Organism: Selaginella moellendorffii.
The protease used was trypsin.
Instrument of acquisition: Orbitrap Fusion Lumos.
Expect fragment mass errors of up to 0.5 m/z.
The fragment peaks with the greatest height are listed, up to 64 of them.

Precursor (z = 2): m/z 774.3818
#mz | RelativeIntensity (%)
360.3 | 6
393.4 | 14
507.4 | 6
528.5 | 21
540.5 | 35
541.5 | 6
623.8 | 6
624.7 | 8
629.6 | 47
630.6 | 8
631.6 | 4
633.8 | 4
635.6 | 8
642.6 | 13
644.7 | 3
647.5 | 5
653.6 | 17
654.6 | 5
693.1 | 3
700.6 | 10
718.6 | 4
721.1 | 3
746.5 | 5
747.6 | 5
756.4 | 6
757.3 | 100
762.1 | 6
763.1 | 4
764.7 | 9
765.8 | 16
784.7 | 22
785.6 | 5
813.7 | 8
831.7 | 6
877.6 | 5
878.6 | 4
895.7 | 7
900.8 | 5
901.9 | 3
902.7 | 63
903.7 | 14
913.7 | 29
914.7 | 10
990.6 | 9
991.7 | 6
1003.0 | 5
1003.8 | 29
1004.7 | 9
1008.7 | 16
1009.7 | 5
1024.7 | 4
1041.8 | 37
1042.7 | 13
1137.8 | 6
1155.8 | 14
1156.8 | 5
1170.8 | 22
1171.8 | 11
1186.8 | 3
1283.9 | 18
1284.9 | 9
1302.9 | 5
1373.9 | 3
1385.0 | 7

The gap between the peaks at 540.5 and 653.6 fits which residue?
Gap 113.1: leucine or isoleucine (L/I), residue mass 113.1.

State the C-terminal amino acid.
That is arginine (R).

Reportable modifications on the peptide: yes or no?
No, nothing to report.

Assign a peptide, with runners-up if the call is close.
YTLEQEMLFFAR
Conf.: confident, 99%
Alternatives: n/a

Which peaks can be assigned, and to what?
393.4 y_3, 507.4 b_4, 540.5 y_4, 541.5 y_4 isotope, 642.6 y_10++, 653.6 y_5, 654.6 y_5 isotope, 693.1 y_11++, 746.5 b_6-H2O, 747.6 b_6-NH3, 765.8 precursor-H2O++, 784.7 y_6, 785.6 y_6 isotope, 877.6 b_7-H2O, 913.7 y_7, 914.7 y_7 isotope, 990.6 b_8-H2O, 1008.7 b_8, 1009.7 b_8 isotope, 1024.7 y_8-NH3, 1041.8 y_8, 1042.7 y_8 isotope, 1137.8 b_9-H2O, 1155.8 b_9, 1156.8 b_9 isotope, 1170.8 y_9, 1171.8 y_9 isotope, 1283.9 y_10, 1302.9 b_10, 1373.9 b_11, 1385.0 y_11